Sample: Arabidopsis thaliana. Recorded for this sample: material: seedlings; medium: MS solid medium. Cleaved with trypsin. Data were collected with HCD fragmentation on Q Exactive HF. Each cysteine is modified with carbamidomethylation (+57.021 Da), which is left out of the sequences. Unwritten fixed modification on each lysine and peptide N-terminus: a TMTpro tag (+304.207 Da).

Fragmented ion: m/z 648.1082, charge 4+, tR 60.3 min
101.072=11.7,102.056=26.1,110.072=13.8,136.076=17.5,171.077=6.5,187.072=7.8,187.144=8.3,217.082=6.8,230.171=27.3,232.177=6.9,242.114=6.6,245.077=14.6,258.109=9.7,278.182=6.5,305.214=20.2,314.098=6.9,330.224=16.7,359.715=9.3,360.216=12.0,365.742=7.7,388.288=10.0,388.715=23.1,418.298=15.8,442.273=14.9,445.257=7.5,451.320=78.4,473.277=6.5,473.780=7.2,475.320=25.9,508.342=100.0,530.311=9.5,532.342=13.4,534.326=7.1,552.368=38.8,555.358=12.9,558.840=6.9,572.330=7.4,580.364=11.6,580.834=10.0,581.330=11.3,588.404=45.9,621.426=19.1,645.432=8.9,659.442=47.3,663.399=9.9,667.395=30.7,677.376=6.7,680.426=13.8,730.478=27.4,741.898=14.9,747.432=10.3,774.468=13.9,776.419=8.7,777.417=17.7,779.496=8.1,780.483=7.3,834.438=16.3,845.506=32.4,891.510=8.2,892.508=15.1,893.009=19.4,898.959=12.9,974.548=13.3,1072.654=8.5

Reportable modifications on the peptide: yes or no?
No, none to report.

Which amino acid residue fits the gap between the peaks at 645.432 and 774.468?
The interval measures 129.036 and matches glutamate (E), residue mass 129.043.

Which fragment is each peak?
451.320: y1 | 552.368: y2 | 102.056: imm. E | 305.214: tag ion | 777.417: b12^2+ | 834.438: b13^2+ | 418.298: b1 | 741.898: b11^2+ | 774.468: b4 | 110.072: imm. H | 680.426: y3 | 532.342: b2 | 898.959: b14^2+ | 101.072: imm. Q | 663.399: y3-NH3 | 645.432: b3 | 677.376: b10^2+

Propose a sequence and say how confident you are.
1) LNLELANHGSEANELQTK | 98%
Apparently also in the isolation window: GILAADESTGTIGK/3 at m/z 647.71, with 475.320: b2 | 508.342: y2 | 588.404: b3 | 621.426: y3 | 659.442: b4 | 730.478: b5 | 779.496: y5 | 845.506: b6 | 974.548: b7